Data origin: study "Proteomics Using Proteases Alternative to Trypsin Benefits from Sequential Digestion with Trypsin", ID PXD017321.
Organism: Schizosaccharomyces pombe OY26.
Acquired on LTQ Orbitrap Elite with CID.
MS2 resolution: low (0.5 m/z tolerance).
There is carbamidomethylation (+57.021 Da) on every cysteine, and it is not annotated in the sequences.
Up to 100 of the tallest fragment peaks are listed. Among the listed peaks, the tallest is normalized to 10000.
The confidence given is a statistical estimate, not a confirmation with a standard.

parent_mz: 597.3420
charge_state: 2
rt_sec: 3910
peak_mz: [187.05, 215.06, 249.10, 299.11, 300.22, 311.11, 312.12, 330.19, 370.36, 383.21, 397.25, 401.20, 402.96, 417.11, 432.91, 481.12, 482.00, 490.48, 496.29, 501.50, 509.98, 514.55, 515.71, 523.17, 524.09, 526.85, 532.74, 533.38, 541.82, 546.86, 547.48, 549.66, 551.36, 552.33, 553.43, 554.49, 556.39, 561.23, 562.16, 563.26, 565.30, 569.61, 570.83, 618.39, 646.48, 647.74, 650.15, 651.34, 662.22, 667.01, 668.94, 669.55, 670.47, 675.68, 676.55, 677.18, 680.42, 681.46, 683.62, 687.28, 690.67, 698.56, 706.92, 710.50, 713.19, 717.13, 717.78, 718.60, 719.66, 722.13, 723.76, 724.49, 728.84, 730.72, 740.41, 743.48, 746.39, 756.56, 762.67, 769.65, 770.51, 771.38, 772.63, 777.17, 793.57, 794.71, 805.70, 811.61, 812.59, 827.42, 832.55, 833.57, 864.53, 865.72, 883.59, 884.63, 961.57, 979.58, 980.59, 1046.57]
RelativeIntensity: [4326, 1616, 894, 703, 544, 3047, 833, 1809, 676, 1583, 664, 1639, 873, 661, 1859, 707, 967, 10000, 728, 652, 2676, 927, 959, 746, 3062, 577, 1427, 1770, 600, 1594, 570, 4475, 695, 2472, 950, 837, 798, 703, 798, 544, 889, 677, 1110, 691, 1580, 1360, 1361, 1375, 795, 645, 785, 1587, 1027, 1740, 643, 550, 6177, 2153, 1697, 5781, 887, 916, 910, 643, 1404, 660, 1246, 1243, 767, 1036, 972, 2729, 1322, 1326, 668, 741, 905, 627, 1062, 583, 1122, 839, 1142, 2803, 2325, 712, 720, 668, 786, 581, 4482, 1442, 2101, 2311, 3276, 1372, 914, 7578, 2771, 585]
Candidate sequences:
1) TIDAIKKIYE: 99%
Formula: C55H92N12O17
Monoisotopic mass: 1192.6703 Da
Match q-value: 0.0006
Source protein: Threonine synthase (thrc, Q42598)
Species: Schizosaccharomyces pombe
Observed mass: 1192.669 Da
Residues the ladder does not order: none
Peak labels: 490.48 [y8 2+], 979.58 [y8], 680.42 [y5], 187.05 [a2], 883.59 [b8], 524.09 [b9 2+], 311.11 [y2], 980.59 [y8 iso1], 552.33 [y4], 793.57 [y6], 681.46 [y5 iso1], 864.53 [y7], 432.91 [y7 2+], 330.19 [b3], 401.20 [b4], 215.06 [b2], 546.86 [y9 2+], 383.21 [b4-H2O], 884.63 [b8 iso1], 770.51 [b7], 553.43 [y4 iso1], 961.57 [y8-H2O], 496.29 [b5-H2O], 794.71 [y6 iso1], 397.25 [y6 2+], 1046.57 [b9]